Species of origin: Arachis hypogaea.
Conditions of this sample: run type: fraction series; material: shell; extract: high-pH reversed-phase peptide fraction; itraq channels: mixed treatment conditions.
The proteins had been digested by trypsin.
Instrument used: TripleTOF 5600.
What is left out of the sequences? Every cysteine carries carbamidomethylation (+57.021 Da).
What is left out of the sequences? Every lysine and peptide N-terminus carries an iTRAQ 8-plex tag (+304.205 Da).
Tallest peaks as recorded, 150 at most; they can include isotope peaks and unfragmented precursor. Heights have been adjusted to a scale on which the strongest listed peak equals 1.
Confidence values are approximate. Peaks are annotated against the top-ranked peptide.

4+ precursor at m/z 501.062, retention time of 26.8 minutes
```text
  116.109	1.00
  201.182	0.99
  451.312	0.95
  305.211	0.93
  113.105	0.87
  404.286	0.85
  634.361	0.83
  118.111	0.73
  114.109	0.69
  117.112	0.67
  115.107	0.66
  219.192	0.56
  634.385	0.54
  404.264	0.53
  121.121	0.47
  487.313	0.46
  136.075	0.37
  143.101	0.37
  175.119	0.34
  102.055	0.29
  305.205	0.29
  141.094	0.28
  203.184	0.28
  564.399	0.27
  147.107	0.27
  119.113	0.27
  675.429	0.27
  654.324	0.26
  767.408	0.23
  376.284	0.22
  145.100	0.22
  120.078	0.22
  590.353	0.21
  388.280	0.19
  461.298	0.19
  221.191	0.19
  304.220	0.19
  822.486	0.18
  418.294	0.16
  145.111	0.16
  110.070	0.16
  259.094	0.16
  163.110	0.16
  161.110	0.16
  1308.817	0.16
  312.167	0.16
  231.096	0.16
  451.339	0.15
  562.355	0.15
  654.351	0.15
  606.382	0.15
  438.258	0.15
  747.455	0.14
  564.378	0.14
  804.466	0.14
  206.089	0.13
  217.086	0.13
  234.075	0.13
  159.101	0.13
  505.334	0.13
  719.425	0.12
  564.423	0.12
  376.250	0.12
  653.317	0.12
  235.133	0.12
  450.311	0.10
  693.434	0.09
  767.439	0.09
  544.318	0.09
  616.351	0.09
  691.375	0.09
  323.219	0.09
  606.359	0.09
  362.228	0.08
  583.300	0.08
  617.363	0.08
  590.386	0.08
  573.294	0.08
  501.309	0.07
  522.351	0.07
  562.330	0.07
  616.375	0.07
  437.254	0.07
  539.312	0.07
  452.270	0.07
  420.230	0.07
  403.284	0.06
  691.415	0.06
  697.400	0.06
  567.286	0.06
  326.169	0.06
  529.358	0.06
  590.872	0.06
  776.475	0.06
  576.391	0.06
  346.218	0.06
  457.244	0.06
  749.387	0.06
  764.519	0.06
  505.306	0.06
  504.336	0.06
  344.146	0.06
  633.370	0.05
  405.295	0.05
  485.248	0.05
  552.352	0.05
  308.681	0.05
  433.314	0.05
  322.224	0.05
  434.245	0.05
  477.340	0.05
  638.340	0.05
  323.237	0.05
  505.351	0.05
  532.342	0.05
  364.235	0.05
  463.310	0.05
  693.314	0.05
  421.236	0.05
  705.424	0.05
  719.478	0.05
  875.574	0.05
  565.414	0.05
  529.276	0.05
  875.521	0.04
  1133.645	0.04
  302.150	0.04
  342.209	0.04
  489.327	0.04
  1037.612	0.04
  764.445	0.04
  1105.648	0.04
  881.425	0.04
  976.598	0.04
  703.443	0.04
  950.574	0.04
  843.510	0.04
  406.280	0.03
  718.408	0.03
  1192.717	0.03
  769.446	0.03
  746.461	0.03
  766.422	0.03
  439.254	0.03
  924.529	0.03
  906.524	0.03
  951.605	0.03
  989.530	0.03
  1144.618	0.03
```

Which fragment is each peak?
y1 +K 451.31
y2 +L 564.40
y3 +E 693.43
y4 +E 822.49
b1 +V 404.29
b2 +T 505.33
b3 +E 634.36
b4 +L 747.46
b5^2 +K 590.39
b6 +E 1308.82
b7^2 +E 719.43
y3-H2O 675.43
y4-H2O 804.47
b2-H2O 487.31
b3-H2O 616.35
b8-NH3^2 767.44
a1 376.28
a2 477.34
a3 606.38
imm(E) 102.06
intact tag 305.21
tag reporter 113.11
tag reporter 114.11
tag reporter 115.11
tag reporter 116.11
tag reporter 117.11
tag reporter 118.11
tag reporter 119.11
tag reporter 121.12

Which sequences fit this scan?
1) VTELKEELK (secure, 99%)